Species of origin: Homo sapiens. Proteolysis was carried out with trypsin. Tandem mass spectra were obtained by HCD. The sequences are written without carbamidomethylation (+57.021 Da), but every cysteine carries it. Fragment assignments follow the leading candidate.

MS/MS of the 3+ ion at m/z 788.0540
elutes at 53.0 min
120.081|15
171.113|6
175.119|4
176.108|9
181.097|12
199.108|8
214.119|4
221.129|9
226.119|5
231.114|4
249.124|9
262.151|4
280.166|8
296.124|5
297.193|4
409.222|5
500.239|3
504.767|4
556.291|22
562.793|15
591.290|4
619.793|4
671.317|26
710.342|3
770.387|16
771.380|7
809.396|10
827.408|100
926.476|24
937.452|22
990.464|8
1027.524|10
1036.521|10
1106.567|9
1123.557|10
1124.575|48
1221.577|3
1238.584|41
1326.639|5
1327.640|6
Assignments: y1 175.119; y2 262.151; y3 409.222; y4 556.291; y5 671.317; y6 770.387; y7 827.408; y8 926.476; y9 1027.524; y10 1124.575; y10(2+) 562.793; y12 1326.639; b2 249.124; b5 591.290; b7 809.396; b8 937.452; b9 1036.521; b10 1123.557; b11 1238.584; b11(2+) 619.793; y10-H2O 1106.567; b2-H2O 231.114; a2 221.129; internal PT-CO 171.113; internal PT-H2O 181.097; internal PT 199.108; imm F 120.081; y12 isotope 1327.640
Candidate peptides:
1. FTEGRFAQVSDPTVGVDFFSR: firm, 99%
Explained intensity: 88%
Bond coverage: 16 of 20
Species: Homo sapiens